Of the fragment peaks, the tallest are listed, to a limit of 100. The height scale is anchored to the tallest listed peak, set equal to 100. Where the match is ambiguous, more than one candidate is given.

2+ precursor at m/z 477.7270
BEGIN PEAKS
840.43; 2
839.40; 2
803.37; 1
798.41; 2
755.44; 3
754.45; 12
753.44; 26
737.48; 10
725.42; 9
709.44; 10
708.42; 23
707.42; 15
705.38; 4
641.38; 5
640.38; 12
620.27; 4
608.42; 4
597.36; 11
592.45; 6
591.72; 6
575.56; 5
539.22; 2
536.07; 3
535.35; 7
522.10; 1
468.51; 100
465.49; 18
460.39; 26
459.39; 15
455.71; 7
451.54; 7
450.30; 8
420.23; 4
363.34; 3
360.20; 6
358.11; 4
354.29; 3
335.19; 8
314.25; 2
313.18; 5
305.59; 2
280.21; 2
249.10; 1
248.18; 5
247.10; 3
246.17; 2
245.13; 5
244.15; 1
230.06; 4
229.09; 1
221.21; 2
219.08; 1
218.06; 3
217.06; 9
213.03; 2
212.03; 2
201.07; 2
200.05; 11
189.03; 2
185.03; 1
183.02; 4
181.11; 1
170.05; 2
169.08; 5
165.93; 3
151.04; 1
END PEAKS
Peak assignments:
230.06 → b2
248.18 → y2
335.19 → y3
358.11 → b3
363.34 → y6²⁺
420.23 → y7²⁺
450.30 → y4
468.51 → prec-H2O²⁺
597.36 → y5
620.27 → b5
707.42 → y6-H2O or b6
708.42 → y6-NH3
709.44 → y6-NH3 M+1
725.42 → y6
Match: DNQFDSPK[Label:2H(4)] - secure
Mods: a SILAC label on K8 | Formula: C40H55[2H]4N11O16 | Error: +0.2 ppm | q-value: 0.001 | Protein's organism: Homo sapiens | Neutral mass: 953.439 Da | Residues whose order the peaks leave open: P7-K8

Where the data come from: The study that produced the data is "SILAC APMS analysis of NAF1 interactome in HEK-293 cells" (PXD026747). Source organism: Homo sapiens. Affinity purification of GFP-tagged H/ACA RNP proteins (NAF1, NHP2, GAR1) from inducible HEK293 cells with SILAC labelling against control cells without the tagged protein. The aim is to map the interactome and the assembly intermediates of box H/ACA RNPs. Conditions of this sample: strain: Flp-In T-REx 293; material: cells; time: 3 h induction. Enzyme used for proteolysis: trypsin. The peptides were measured on LTQ Orbitrap Elite. The fragment scans are low resolution (about ±0.5 m/z).